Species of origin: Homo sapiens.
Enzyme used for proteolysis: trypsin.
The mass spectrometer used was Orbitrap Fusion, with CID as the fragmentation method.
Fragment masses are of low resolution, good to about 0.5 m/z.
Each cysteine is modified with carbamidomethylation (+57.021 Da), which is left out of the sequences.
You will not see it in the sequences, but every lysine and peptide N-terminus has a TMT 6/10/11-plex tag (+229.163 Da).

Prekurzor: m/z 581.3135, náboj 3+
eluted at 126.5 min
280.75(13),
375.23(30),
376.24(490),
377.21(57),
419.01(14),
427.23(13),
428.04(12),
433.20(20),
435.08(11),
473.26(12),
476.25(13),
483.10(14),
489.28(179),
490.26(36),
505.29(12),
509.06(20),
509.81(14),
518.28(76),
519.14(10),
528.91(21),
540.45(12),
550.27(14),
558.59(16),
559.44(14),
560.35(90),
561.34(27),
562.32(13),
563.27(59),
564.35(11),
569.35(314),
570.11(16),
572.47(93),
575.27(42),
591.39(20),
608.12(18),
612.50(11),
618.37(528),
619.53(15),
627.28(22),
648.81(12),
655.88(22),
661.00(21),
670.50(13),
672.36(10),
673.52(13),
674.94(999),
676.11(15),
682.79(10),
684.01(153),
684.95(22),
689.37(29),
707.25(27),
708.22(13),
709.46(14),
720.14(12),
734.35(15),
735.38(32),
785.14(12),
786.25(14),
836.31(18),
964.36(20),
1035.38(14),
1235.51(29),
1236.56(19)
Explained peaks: 376.24 [y1 +K] | 489.28 [y2 +I] | 560.35 [y3 +A] | 627.28 [b9++] | 684.01 [b10++ +I] | 1235.51 [b9-H2O] | 618.37 [b9-H2O++] | 674.94 [b10-H2O++] | 575.27 [prec-H2O+++] | 377.21 [y1 iso1] | 490.26 [y2 iso1] | 561.34 [y3 iso1] | 1236.56 [b9-H2O iso1]
Leading candidate: WGSESNYEAIK
P(correct): 99%
Mods: only the fixed ones
Molecular formula: C73[13C]8H122N16[15N]2O24
Error: +5.6 ppm
Bonds covered: 3 of 10
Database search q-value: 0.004
Source protein: Nuclear pore complex protein Nup133 (NUP133, Q8WUM0)
Observed mass: 1740.919 Da
Cleavage: one end was not made by the enzyme
Order not fixed by the main ion series: W1-E8